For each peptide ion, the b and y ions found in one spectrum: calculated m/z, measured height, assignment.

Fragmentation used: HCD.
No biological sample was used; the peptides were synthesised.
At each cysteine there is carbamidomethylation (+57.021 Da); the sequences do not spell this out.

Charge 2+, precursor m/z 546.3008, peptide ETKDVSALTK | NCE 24
- [147.1128, 25] "y1"
- [231.0975, 7] "b2"
- [248.1605, 27] "y2"
- [359.1925, 6] "b3"
- [361.2445, 4] "y3"
- [431.2556, 62] "y8²⁺"
- [432.2816, 5] "y4"
- [474.2195, 3] "b4"
- [481.7795, 100] "y9²⁺"
- [519.3137, 26] "y5"
- [573.2878, 5] "b5"
- [618.3821, 20] "y6"
- [733.4091, 56] "y7"
- [844.4411, 6] "b8"
- [861.5040, 24] "y8"
- [945.4888, 10] "b9"

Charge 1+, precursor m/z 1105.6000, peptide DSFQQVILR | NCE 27
- [175.1190, 22] "y1"
- [288.2030, 2] "y2"
- [401.2871, 2] "y3"
- [478.1932, 6] "b4"
- [500.3555, 2] "y4"
- [606.2518, 16] "b5"
- [628.4141, 2] "y5"
- [705.3203, 25] "b6"
- [818.4043, 11] "b7"
- [903.5411, 3] "y7"
- [931.4883, 4] "b8"
- [990.5731, 100] "y8"

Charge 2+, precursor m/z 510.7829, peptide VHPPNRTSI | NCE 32
- [110.0706, 6] "imm(H)"
- [237.1346, 44] "b2"
- [344.1928, 2] "y6²⁺"
- [392.7192, 25] "y7²⁺"
- [461.2487, 4] "y8²⁺"
- [687.3784, 13] "y6"
- [784.4312, 100] "y7"

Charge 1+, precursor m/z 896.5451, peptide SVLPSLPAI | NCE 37
- [132.1019, 2] "y1"
- [187.1077, 48] "b2"
- [203.1390, 11] "y2"
- [300.1918, 100] "y3"
- [397.2445, 2] "b4"
- [413.2758, 9] "y4"
- [484.2766, 4] "b5"
- [597.3607, 4] "y6"
- [710.4447, 1] "y7"